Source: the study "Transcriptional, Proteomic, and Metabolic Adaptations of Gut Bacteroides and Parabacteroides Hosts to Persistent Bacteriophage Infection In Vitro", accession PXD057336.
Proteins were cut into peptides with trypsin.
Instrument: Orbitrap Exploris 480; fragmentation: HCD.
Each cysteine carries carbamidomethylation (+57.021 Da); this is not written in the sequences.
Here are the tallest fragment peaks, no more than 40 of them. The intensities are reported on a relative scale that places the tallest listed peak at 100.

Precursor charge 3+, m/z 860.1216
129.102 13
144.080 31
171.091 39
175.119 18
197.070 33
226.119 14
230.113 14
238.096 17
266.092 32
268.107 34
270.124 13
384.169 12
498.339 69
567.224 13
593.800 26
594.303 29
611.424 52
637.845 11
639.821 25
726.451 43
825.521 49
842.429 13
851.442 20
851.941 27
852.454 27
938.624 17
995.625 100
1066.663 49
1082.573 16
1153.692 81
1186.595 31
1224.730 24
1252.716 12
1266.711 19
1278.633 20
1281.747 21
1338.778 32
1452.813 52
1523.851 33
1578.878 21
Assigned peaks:
| m/z | ion |
|---|---|
| 1186.595 | y10 |
| 593.800 | y10^2 |
| 129.102 | y1-H2O |
| 637.845 | b13-H2O^2 |
| 594.303 | y10^2 isotope |
Peptide call: LPGFPIVLHGSSSVPQEEVETINK selected as M+1
Estimated probability: 0.45
Other possibilities: LPGFPIVLHGSSSVPEEEVETINK - 0.15
Measured neutral mass: 2577.343 Da (M+1 peak)